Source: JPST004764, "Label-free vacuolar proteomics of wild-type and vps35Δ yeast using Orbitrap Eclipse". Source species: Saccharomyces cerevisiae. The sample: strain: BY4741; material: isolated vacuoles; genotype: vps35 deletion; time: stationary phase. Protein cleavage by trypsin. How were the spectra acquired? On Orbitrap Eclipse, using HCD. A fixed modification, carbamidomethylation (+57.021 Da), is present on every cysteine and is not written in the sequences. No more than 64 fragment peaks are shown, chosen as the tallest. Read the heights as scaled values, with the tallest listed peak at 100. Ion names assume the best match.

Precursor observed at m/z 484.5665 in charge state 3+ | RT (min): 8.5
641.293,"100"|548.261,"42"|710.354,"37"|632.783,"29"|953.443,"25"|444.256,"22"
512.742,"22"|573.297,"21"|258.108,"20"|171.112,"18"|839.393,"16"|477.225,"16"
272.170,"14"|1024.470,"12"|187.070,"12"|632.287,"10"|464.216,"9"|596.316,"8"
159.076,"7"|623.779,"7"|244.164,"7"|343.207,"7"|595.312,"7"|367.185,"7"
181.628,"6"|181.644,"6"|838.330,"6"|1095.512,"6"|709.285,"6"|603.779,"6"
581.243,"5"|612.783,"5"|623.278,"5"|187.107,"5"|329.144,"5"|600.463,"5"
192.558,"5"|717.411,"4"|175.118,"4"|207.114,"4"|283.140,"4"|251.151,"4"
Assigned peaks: y1 +R at 175.118; y2 +P at 272.170; y3 +A at 343.207; y4 +T at 444.256; y5 +E at 573.297; y6 +H at 710.354; y7 +E at 839.393; y8 +N at 953.443; y8^2+ at 477.225; y9 +A at 1024.470; y9^2+ at 512.742; y10 +A at 1095.512; y10^2+ at 548.261; y11^2+ +E at 612.783; y12^2+ +G at 641.293; b2 +AV at 171.112; y11-H2O^2+ at 603.779; y12-H2O^2+ at 632.287; y12-NH3^2+ at 632.783; GE-CO internal at 159.076; GE internal at 187.070; GEA internal at 258.108; GEAA internal at 329.144
Putative peptide: AVGEAANEHETAPR (99%)
Explained intensity: 80%
Observed mass: 1450.678 Da